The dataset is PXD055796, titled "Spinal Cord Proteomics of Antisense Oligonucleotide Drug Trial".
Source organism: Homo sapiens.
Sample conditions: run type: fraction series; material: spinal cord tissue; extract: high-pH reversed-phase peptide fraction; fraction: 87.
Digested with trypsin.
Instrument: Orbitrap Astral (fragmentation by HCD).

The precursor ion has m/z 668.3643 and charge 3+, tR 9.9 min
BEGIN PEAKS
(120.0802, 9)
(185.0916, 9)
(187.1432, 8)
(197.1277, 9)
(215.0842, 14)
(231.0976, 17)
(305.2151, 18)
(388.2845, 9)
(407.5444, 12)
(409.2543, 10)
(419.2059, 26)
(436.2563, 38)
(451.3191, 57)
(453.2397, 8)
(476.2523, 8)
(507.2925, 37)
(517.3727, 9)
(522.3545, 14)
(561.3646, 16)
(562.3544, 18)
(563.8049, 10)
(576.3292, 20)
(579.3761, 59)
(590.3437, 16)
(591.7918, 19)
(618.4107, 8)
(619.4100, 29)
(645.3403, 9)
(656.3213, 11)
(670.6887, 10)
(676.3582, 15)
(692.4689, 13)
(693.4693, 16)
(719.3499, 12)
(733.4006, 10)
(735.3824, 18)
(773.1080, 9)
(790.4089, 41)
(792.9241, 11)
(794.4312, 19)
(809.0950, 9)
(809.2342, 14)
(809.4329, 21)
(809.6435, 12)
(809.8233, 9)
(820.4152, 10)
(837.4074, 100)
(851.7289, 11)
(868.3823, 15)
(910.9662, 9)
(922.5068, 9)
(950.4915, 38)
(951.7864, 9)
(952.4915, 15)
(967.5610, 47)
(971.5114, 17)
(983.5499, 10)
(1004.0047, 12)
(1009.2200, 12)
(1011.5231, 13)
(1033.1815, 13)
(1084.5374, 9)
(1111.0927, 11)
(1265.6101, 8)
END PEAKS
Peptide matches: {"(tmtpro)-MATNDLMTELQK(tmtpro)": "almost certain"}
PTMs: a TMTpro tag on the N-terminus and a TMTpro tag on K12; Formula: C73[13C]14H149N17[15N]4O27S2; Protein: Cullin-associated NEDD8-dissociated protein 1 (CAND1, Q86VP6); Species: Homo sapiens; Specificity: one end was not made by the enzyme; Order not shown by the fragments: T3-D5, M7-E9
Assignments: intact tag (305.22), b1 (436.26), y1 (451.32), b2 (507.29), y2-18 (561.36), y2-17 (562.35), y2 (579.38), y3 (692.47), b5 (837.41), b6 (950.49)